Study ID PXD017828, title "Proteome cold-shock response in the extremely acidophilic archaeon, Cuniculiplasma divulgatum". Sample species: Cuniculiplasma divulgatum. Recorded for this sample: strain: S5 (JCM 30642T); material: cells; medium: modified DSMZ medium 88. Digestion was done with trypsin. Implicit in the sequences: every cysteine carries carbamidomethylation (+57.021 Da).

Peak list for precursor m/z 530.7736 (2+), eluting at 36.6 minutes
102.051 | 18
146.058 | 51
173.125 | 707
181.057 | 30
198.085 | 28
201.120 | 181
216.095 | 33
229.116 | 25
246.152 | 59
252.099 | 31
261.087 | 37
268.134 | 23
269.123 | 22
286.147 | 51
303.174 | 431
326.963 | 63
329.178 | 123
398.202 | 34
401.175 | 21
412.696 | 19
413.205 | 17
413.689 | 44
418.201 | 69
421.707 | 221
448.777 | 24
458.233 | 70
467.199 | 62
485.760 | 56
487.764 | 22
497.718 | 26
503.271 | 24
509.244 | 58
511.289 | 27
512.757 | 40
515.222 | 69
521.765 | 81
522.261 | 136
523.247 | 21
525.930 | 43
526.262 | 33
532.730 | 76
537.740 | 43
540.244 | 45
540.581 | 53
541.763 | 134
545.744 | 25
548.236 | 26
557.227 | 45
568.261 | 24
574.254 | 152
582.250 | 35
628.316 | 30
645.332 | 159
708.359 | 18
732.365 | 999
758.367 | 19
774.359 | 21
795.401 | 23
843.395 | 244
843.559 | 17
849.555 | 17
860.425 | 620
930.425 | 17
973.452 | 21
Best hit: SLQSLNDQR
Certainty: near certain
Molecular formula: C42H73N15O17 | Bond coverage: 5 of 8 | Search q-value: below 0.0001 | Organism: Cuniculiplasma divulgatum | Residues the ladder does not order: S1-L2, L5-N6, Q8-R9
Annotated peaks: a2 (173.13), int QS-H2O (198.09), b2 (201.12), int QS (216.10), y2-NH3 (286.15), y2 (303.17), b3 (329.18), b4-H2O (398.20), y3-NH3 (401.18), y3 (418.20), y7-H2O(2+) (421.71), b5-H2O (511.29), y4-NH3 (515.22), prec-H2O(2+) (521.77), prec-NH3(2+) (522.26), y5-NH3 (628.32), y5 (645.33), y6 (732.37), b7 (758.37), y7-NH3 (843.40), y7 (860.43)